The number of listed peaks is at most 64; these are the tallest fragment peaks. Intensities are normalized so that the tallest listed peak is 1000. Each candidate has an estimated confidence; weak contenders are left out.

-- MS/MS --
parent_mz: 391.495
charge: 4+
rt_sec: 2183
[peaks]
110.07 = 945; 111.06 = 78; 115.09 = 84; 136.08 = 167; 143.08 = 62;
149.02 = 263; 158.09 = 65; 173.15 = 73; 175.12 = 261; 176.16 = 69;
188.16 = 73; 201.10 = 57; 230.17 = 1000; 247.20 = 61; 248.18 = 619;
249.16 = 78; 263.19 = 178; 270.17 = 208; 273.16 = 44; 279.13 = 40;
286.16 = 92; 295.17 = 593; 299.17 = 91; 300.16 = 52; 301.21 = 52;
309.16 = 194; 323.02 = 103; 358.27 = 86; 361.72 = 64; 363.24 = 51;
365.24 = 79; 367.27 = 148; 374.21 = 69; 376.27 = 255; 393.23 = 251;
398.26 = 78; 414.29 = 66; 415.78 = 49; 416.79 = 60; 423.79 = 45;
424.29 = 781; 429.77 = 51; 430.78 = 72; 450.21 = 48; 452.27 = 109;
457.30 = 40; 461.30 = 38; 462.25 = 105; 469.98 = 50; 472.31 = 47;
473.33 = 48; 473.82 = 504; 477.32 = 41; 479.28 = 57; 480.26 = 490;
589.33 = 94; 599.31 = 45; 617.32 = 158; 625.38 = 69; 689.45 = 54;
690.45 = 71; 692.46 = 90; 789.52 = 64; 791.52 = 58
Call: (tmt)-YSHVNK(tmt)K(tmt)
Reliability: 99%
PTMs: a TMT 6/10/11-plex tag on the N-terminus, a TMT 6/10/11-plex tag on K6 and a TMT 6/10/11-plex tag on K7; Calculated mass: 1561.9549 Da; Matched intensity: 55%; Protein: Structural maintenance of chromosomes protein 3 (Smc3, Q9CW03); Observed mass: 1561.951 Da; Stretches of unproven order: none
Explained peaks: 110.07 [immonium H] | 136.08 [immonium Y] | 230.17 [tag ion] | 300.16 [b3-H2O(2+)] | 309.16 [b3(2+)] | 358.27 [y1-H2O] | 365.24 [a1] | 367.27 [y2(2+)] | 376.27 [y1] | 393.23 [b1] | 415.78 [y3-NH3(2+)] | 424.29 [y3(2+)] | 452.27 [a2] | 462.25 [b2-H2O] | 472.31 [int. NK(tmt)] | 473.82 [y4(2+)] | 480.26 [b2] | 589.33 [a3] | 599.31 [b3-H2O] | 617.32 [b3]

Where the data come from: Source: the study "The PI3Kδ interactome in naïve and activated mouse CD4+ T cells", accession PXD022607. The sample under study is from Mus musculus. The sample: material: CD4+ T cell blasts; extract: streptavidin affinity purification; mixed: p110δ-AviTag vs control pull-down, unstimulated vs TCR-stimulated. Protease used: trypsin. Instrument and fragmentation method: Q Exactive Plus, HCD.